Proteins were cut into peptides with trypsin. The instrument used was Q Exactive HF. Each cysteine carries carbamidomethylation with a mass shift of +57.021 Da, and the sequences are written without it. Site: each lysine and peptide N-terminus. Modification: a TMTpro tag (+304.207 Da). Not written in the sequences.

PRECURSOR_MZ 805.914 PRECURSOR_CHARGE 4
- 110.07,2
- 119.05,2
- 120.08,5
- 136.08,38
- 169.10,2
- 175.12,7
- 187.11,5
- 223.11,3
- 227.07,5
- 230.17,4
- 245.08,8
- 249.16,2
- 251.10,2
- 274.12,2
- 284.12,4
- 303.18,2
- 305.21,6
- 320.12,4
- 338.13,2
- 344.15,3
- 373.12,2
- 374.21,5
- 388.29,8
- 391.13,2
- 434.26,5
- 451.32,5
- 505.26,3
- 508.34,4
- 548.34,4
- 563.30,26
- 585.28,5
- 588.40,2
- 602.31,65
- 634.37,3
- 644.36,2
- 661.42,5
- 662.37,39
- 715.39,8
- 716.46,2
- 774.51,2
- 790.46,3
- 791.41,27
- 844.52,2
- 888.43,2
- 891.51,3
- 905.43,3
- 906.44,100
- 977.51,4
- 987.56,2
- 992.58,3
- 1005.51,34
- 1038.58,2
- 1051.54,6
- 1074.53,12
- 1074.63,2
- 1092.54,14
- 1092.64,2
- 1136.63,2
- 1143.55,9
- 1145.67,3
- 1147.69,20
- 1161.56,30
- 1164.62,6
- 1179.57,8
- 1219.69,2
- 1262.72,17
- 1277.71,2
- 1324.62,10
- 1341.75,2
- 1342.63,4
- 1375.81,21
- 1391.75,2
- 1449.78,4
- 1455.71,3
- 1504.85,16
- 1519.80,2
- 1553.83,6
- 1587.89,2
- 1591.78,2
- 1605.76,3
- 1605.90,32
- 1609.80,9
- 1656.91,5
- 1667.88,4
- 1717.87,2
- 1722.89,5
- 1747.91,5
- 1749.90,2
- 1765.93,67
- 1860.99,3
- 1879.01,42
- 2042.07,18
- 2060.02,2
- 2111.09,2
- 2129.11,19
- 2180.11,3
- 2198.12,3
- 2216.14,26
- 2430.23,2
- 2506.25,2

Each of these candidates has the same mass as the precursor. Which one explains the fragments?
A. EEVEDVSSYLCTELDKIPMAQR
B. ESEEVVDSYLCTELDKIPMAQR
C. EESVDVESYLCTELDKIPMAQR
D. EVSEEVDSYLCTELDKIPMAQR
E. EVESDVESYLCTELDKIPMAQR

A fits best.

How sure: very high
Ion assignments: Imm-Y at 136.08, internal-VS-H2O at 169.10, y1 at 175.12, internal-VS at 187.11, internal-SY-CO at 223.11, internal-ED-H2O at 227.07, internal-ED at 245.08, internal-SY at 251.10, internal-LC at 274.12, y2 at 303.18, intact tag at 305.21, internal-SSY-H2O at 320.12, internal-SSY at 338.13, internal-VED at 344.15, internal-CTE-H2O at 373.12, y3 at 374.21, internal-CTE at 391.13, b1 at 434.26, y4 at 505.26, internal-DK at 548.34, b2 at 563.30, y5-NH3 at 585.28, y5 at 602.31, a3 at 634.37, b3-H2O at 644.36, internal-LDK at 661.42, b3 at 662.37, y6 at 715.39, internal-LDKI at 774.51, internal-ELDK at 790.46, b4 at 791.41, b5-H2O at 888.43, b5 at 906.44, a6 at 977.51, b6 at 1005.51, b7-H2O at 1074.53, b7 at 1092.54, y7 at 1147.69, b8-H2O at 1161.56, b8 at 1179.57, y8 at 1262.72, b9-H2O at 1324.62, b9 at 1342.63, y9 at 1375.81, b10 at 1455.71, y10 at 1504.85, y11-H2O at 1587.89, y11 at 1605.90, y12-H2O at 1747.91, y12 at 1765.93, y13-H2O at 1860.99, y13 at 1879.01, y14 at 2042.07, y15-H2O at 2111.09, y15 at 2129.11, y16-H2O at 2198.12, y16 at 2216.14, y18 at 2430.23, b16 at 2506.25
Further peaks fit a co-eluting peptide: GLIQQFTAITGASESVGK/3 at m/z 805.80, with y1 at 451.32, y2 at 508.34, b3 at 588.40, b4 at 716.46, b5 at 844.52, y8 at 1038.58, b7 at 1092.64